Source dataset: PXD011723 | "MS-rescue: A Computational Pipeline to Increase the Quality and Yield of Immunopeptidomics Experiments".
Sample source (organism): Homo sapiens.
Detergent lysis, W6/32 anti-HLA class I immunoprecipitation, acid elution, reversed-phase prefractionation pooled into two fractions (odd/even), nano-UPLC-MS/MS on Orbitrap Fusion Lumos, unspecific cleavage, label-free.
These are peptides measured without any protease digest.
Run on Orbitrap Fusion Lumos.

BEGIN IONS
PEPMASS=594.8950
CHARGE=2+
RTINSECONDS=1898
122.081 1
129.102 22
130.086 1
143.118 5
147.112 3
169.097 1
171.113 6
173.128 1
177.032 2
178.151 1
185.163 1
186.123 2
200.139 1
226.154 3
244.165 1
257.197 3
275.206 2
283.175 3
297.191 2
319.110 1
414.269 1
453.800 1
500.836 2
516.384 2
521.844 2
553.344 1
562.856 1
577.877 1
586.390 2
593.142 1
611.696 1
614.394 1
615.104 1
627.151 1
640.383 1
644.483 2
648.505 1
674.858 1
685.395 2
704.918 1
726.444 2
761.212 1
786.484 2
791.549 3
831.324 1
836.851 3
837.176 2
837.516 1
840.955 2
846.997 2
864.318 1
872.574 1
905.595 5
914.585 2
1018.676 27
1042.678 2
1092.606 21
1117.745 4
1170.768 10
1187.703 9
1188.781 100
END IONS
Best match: AVLNFKLKKK
Confidence: almost certain
Calculated monoisotopic mass: 1187.7754 Da | Precursor error: +0.0 ppm | Matched intensity: 67% | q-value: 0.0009 | Taxon: Homo sapiens | Precursor neutral mass: 1187.775 Da | Residues the ladder does not order: none
Annotated peaks: 129.102 = y1-H2O+, 130.086 = y1-NH3+, 143.118 = a2+, 147.112 = y1+, 171.113 = b2+, 257.197 = y2-H2O+, 275.206 = y2+, 516.384 = y4+, 521.844 = b9++, 586.390 = precursor-NH3++, 644.483 = y5+, 786.484 = b7+, 791.549 = y6+, 905.595 = y7+, 914.585 = b8+, 1018.676 = y8+, 1042.678 = b9+, 1117.745 = y9+, 1188.781 = precursor+